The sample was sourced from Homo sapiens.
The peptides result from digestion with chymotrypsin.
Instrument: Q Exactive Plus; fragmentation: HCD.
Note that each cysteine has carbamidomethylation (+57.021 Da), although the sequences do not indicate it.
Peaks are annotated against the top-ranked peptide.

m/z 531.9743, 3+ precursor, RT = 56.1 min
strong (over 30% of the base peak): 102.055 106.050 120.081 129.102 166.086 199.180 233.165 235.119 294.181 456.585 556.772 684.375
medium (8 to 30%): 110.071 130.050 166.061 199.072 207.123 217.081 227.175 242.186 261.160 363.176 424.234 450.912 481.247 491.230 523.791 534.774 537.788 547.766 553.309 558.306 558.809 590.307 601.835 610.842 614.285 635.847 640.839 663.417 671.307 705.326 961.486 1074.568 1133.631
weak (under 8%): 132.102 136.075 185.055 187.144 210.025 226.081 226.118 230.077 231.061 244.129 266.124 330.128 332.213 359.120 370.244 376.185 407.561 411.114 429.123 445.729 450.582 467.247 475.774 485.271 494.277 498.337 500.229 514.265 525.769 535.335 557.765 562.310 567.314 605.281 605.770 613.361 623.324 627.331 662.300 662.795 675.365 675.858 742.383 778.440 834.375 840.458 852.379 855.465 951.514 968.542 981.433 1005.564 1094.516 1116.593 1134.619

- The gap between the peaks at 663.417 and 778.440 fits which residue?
  Measured gap 115.023 versus residue mass 115.027: a match to aspartate (D).

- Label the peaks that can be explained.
  y1 = 166.086, y2 = 294.181, y6 = 663.417, y6++ = 332.213, y7 = 778.440, y9 = 1005.564, y10 = 1133.631, y10++ = 567.314, y11++ = 635.847, y11+++ = 424.234, y12++ = 684.375, y12+++ = 456.585, y13+++ = 494.277, b2 = 227.175, b10++ = 558.809, y10-NH3 = 1116.593, y11-NH3++ = 627.331, y12-H2O++ = 675.365, y12-NH3++ = 675.858, a2 = 199.180, PHQ internal = 363.176, KGAI internal = 370.244, PHQQV internal = 590.307, PHQQVD internal = 705.326, imm H = 110.071, imm F = 120.081

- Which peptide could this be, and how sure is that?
  ILPHQQVDKGAIKF 99%